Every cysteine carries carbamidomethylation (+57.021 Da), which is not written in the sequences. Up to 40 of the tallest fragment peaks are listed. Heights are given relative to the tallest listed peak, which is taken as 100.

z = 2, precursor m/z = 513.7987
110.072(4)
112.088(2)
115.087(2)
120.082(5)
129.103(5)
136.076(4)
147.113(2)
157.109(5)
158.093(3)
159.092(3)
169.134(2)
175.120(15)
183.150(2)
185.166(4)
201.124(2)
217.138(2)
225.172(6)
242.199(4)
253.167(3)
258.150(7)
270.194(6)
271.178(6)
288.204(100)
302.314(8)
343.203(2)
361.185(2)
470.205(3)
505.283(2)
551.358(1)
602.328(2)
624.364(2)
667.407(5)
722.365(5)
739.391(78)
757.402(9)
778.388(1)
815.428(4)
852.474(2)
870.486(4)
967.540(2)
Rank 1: RIPWADLR
Certainty: 0.99
Other candidates: none close
Molecular formula: C47H75N15O11
Monoisotopic mass: 1025.5770 Da
Error: +5.6 ppm
Matched intensity: 78%
Cleavages seen: 5 of 7
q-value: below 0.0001
Source protein: NLR family pyrin domain containing 13 (NLRP13, G3MYV6)
Location: 48-55
Species: Bos taurus
Order not fixed by the main ion series: P3-A5
Identified fragments: [(112.088, "R-NH3 immonium"), (157.109, "y1-H2O"), (158.093, "y1-NH3"), (159.092, "W immonium"), (175.120, "y1"), (242.199, "a2"), (253.167, "b2-NH3"), (270.194, "b2"), (271.178, "y2-NH3"), (288.204, "y2"), (470.205, "internal PWAD"), (505.283, "p-NH3²⁺"), (624.364, "b5"), (722.365, "b6-NH3"), (739.391, "b6"), (757.402, "y6"), (852.474, "b7"), (870.486, "y7")]

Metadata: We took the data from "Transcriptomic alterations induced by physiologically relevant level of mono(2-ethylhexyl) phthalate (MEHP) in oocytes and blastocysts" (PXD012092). The specimen is from Bos taurus. The sample: material: in vitro matured oocytes (pool of 200). The protease used was trypsin. Acquisition was done on Q Exactive.